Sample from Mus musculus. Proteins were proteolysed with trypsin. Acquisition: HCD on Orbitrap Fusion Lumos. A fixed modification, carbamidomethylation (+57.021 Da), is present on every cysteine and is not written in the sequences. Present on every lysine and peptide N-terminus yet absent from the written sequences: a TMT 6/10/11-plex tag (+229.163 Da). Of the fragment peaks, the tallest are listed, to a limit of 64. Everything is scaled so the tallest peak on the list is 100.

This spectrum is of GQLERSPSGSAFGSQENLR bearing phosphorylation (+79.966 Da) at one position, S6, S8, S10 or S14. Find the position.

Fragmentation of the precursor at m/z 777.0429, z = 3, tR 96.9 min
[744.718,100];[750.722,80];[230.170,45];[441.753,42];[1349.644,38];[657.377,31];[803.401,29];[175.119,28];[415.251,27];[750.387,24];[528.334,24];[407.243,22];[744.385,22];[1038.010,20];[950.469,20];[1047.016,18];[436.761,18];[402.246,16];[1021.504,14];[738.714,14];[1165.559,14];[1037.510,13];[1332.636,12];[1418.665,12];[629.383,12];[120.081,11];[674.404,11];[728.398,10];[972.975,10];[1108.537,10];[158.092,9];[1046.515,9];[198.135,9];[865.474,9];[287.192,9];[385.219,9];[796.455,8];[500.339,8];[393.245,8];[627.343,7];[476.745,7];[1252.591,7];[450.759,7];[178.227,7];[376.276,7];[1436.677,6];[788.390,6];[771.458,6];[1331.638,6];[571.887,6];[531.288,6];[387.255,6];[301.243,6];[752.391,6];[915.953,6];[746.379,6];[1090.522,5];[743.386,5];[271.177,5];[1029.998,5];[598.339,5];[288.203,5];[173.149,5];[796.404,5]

S6, not S8, is consistent with y12 at 1252.591 and y13 at 1349.644. With the modification on S6 there is a fit to y10 at 1108.537, y11 at 1165.559 and y13 at 1349.644; with it on S10 there is not. S6 fits y7 at 803.401, y8 at 950.469 and y13 at 1349.644; the alternative, S14, fails to. The site is S6, and the peptide is written GQLERS[+79.9663]PSGSAFGSQENLR.

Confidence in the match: confident, 99%
Marked peaks:
ion	m/z
imm F	120.081
y1-NH3	158.092
y1	175.119
tag ion	230.170
y2-NH3	271.177
b1	287.192
y2	288.203
y3-NH3	385.219
a2	387.255
y3	402.246
b5 2+	407.243
b2	415.251
b6-H3PO4 2+	441.753
a3	500.339
b3	528.334
y4	531.288
a4	629.383
b4	657.377
b13-H3PO4 2+	743.386
parent-H3PO4 3+	744.385
y6	746.379
b5-NH3	796.455
y7	803.401
y8	950.469
y18-H3PO4 2+	972.975
y9	1021.504
y10-H2O	1090.522
y10	1108.537
y11	1165.559
y12	1252.591
y13-H2O	1331.638
y13	1349.644
y14-H3PO4	1418.665